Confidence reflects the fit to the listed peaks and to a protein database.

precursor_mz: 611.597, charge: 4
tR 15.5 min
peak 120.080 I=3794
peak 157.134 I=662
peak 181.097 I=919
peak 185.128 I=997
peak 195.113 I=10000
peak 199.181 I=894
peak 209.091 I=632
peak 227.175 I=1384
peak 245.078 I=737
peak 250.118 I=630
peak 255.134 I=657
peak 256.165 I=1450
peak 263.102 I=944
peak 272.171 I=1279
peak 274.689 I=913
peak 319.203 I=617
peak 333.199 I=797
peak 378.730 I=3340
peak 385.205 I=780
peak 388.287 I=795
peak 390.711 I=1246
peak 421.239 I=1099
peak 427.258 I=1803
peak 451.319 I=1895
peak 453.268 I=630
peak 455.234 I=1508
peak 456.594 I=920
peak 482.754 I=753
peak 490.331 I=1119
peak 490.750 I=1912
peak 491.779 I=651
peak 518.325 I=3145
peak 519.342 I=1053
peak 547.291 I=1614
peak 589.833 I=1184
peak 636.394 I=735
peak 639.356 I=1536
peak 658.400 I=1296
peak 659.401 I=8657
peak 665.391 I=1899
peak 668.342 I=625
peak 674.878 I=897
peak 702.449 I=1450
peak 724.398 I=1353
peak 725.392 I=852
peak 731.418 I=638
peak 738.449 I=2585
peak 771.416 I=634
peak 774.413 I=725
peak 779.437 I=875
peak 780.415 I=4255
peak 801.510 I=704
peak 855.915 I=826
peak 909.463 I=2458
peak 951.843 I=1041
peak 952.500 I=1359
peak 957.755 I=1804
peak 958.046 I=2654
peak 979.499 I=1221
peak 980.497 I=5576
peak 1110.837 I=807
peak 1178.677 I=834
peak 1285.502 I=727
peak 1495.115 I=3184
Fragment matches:
ion	m/z
imm F	120.080
int AI-CO	157.134
int PE[-18.0106]-CO	181.097
int AI	185.128
int PP	195.113
int IL-CO	199.181
int PE[-18.0106]	209.091
int IL	227.175
int DE	245.078
int LAA	256.165
int FD	263.102
y2++	274.689
y4++	378.730
int AALE	385.205
y5++	427.258
y1+	451.319
a2+	490.331
y6++	491.779
b2+	518.325
y3+	659.401
b3+	665.391
y4-H2O+	738.449
b4+	780.415
b5+	909.463
a6+	952.500
b6+	980.497
Proposed peptides:
- [+304.2071]-NVFDEAILAALEPPE[-18.0106]PK[+304.2071] | 90%
Calculated mass: 2442.3656 Da
Bond coverage: 11 of 16
Source protein: Cell division control protein 42 homolog (CDC42, P60953)
Location: 167-183
Species: Homo sapiens
Measured neutral mass: 2442.359 Da
Order taken from the database: N1-V2, I7-L11

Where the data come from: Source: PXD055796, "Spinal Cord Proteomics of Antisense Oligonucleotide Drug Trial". The sample originates from Homo sapiens. Experimental condition: run type: fraction series; material: spinal cord tissue; extract: high-pH reversed-phase peptide fraction; fraction: 87. Digestion enzyme: trypsin. The spectra come from Orbitrap Astral, and fragmentation was by HCD.